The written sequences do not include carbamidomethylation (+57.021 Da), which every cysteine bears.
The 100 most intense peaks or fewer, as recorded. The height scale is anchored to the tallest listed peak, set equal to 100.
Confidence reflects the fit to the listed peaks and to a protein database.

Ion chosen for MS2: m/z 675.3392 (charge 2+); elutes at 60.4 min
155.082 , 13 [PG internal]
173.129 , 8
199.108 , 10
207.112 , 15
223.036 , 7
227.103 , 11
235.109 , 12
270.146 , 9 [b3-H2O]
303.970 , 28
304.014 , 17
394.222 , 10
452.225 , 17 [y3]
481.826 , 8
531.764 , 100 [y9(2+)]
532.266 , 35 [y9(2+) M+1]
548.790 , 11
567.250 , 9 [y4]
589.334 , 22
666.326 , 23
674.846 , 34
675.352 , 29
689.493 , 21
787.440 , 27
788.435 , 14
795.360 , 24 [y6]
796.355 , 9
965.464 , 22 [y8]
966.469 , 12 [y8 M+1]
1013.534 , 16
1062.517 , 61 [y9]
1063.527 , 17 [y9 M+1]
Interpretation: SSIPGIEVDYNR
P(correct): 0.99
Molecular formula: C58H92N16O21 | Calculated mass: 1348.6623 Da | Error: +1.1 ppm | Cleavages seen: 5 of 11 | Protein match: Protein LBH-like (si:ch1073-303d10.1, A0A0R4IXP5) | Protein's organism: Danio rerio | Order not fixed by the main ion series: S1-I3, G5-I6, E7-V8, Y10-R12

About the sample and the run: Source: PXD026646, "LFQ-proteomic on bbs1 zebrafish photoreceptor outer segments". Organism(s): Danio rerio. The sample: material: photoreceptor outer segments (retina); genotype: wild type sibling; time: adult, 5 months; extract: sucrose gradient enriched outer segments. The enzyme used for digestion was trypsin. The instrument was Q Exactive HF, and the fragmentation method was HCD.